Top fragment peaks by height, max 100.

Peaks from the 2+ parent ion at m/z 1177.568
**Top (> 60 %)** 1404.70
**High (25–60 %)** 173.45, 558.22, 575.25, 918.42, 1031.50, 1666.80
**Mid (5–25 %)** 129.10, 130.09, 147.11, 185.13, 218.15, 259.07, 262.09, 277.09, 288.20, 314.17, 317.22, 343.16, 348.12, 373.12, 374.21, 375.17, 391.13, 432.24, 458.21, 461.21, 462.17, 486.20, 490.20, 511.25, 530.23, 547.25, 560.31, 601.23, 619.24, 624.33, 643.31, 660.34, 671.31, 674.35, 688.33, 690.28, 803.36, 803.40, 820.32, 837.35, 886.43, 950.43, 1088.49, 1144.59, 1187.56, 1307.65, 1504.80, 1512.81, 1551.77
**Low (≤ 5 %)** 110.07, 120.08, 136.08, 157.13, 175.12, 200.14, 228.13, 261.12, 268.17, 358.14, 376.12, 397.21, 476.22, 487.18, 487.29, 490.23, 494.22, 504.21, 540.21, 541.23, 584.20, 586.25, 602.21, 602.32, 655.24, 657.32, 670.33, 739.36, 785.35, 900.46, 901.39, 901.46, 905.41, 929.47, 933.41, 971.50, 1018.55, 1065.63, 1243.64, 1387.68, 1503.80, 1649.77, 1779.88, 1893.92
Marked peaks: y1 +K 147.11, y2 +A 218.15, y3 +V 317.22, y4 +D 432.24, y5 +Q 560.31, y6 +N 674.35, y8 +DE 918.42, y9 +I 1031.50, y10 +L 1144.59, y11 +Y 1307.65, y12 +P 1404.70, y14 +DF 1666.80, y15 +I 1779.88, y16 +N 1893.92, b2 +IA 185.13, b3 +E 314.17, b4 +M(+15.99) 461.21, b5 +N 575.25, b6 +I 688.33, b7 +D 803.36, b8 +F 950.43, y1-18 129.10, y1-17 130.09, y2-18 200.14, y6-17 657.32, y8-17 901.39, y12-17 1387.68, y14-17 1649.77, b4-64 397.21, b5-64 511.25, b5-17 558.22, b6-64 624.33, b6-18 670.33, b6-17 671.31, b7-64 739.36, b7-18 785.35, b8-64 886.43, b8-17 933.41, a2 157.13, a5 547.25, a6 660.34, int(NI) 228.13, int(EM(+15.99)-18) 259.07, int(PY) 261.12, int(M(+15.99)N) 262.09, int(EM(+15.99)) 277.09, int(NID) 343.16, int(AEM(+15.99)) 348.12, int(NQD) 358.14, int(EM(+15.99)N-18) 373.12, int(PYL) 374.21, int(M(+15.99)NI) 375.17, int(EM(+15.99)N) 391.13, int(AEM(+15.99)N) 462.17, int(DENQ) 487.18, int(PYLI) 487.29, int(M(+15.99)NID) 490.20, int(NIDF) 490.23, int(EM(+15.99)NI) 504.21, int(PYLID) 602.32, imm. F 120.08, imm. Y 136.08
Best candidate: IAEM(+15.99)NIDFPYLIDENQDVAK 99%
Calculated monoisotopic mass: 2353.1148 Da; Explained intensity: 72%; Cleavages seen: 17 of 19; Source protein: Peroxiredoxin-like protein (SMUL_1923, A0AA86DYF0); Protein positions: 95-114; Measured neutral mass: 2353.121 Da

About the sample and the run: Organisms in this study: Sulfurospirillum multivorans and Sulfurospirillum cavolei NBRC 109482. Experimental condition: material: cells; extract: crude extract, short SDS gel cleanup. Digestion protease: trypsin. Measured on Orbitrap Fusion (HCD).